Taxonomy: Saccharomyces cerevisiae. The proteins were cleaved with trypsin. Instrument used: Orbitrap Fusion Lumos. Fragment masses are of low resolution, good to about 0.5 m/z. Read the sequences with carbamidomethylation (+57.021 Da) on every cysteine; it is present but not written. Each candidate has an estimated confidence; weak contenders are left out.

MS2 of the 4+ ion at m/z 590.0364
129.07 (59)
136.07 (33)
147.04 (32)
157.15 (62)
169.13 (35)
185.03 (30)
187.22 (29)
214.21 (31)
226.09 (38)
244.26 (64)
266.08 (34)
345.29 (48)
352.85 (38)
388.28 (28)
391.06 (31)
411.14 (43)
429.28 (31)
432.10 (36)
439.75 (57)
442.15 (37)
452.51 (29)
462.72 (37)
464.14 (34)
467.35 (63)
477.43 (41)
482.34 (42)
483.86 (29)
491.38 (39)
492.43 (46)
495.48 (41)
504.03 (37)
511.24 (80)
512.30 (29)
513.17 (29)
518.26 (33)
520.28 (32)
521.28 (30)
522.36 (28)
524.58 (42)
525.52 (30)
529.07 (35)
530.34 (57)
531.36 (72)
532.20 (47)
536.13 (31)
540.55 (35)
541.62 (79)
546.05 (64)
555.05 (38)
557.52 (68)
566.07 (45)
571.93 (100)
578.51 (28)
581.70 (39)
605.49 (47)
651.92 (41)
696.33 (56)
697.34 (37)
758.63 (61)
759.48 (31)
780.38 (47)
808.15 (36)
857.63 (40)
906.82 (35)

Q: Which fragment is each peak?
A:
mz,ion
147.04,y1
411.14,y3
758.63,y12^2+
808.15,y13^2+
857.63,y14^2+
345.29,b3
244.26,y2 or b2

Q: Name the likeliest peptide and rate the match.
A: QDTTTPVVDKHEQPQIES(ph)PK (confidence 99%)